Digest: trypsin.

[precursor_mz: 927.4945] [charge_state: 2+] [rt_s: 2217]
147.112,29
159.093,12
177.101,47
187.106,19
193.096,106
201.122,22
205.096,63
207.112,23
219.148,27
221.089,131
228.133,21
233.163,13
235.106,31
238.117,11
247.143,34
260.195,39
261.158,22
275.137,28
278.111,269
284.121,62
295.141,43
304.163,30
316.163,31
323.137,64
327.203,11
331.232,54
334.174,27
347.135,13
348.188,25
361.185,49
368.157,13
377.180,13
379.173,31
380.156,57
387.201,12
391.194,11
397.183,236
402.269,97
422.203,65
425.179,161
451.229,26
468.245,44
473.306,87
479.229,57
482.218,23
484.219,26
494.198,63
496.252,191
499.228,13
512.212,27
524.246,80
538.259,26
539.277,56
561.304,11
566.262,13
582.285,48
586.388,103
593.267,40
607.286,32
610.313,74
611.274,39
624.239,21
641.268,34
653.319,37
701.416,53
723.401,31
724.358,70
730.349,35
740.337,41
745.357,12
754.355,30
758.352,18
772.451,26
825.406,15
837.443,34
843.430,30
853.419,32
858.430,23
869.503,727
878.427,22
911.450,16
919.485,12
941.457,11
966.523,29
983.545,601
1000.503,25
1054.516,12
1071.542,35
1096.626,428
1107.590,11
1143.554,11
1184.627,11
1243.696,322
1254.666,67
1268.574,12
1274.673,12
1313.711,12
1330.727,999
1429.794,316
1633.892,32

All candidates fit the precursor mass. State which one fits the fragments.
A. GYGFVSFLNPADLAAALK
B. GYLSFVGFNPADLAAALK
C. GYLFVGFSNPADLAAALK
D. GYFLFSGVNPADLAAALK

GYGFVSFLNPADLAAALK, option A. The b and y ion matches total 22 for A, 15 for B, 15 for C and 14 for D.

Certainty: almost certain, 99%
Annotation: 147.112: y1+, 260.195: y2+, 331.232: y3+, 402.269: y4+, 473.306: y5+, 586.388: y6+, 701.416: y7+, 772.451: y8+, 869.503: y9+, 983.545: y10+, 1096.626: y11+, 1243.696: y12+, 1330.727: y13+, 1429.794: y14+, 1633.892: y16+, 221.089: b2+, 278.111: b3+, 425.179: b4+, 524.246: b5+, 611.274: b6+, 758.352: b7+, 1268.574: b12+, 966.523: y10-NH3+, 1313.711: y13-NH3+, 593.267: b6-H2O+, 740.337: b7-H2O+, 853.419: b8-H2O+, 193.096: a2+, 397.183: a4+, 496.252: a5+, 730.349: a7+, 177.101: int(GF-CO), 187.106: int(VS), 205.096: int(GF), 207.112: int(SF-CO), 219.148: int(FV-CO), 228.133: int(LN), 233.163: int(FL-CO), 235.106: int(SF), 247.143: int(FV), 261.158: int(FL), 284.121: int(PAD), 304.163: int(GFV), 316.163: int(FVS-H2O), 327.203: int(LAAA), 334.174: int(FVS), 348.188: int(SFL), 368.157: int(YGF), 391.194: int(GFVS), 468.245: int(PADLA), 539.277: int(PADLAA)